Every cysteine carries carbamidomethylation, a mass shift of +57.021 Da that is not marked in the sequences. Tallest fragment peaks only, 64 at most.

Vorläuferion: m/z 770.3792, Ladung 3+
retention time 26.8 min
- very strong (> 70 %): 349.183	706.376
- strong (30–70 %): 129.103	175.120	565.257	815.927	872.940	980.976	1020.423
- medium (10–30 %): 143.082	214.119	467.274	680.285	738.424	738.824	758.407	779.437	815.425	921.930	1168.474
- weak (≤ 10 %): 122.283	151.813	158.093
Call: AAAPRPPVSAASGRPQDDTDSSR 0.90
Molecular formula: C93H153N33O36
Calculated mass: 2308.1156 Da
Precursor error: +0.1 ppm
Intensity explained: 64%
Backbone bonds with an ion: 8 of 22
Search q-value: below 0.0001
Protein: WAS/WASL-interacting protein family member 2 (WIPF2, Q8TF74)
Protein positions: 120-142
Taxon: Homo sapiens
Fragment ions:
143.082,b2
158.093,y1-NH3
175.120,y1
214.119,b3
349.183,y3
467.274,b5
565.257,y5
680.285,y6
815.425,b17++
872.940,b18++
921.930,y18++
980.976,b20++
1020.423,y9

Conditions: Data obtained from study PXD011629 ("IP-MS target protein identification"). Sample details: material: SDS-PAGE gel band of immunoprecipitate; treatment: immunoprecipitation with monoclonal antibody; extract: antibody pull-down, in-gel digest. Enzymatic digestion was performed using trypsin. The method of fragmentation was HCD.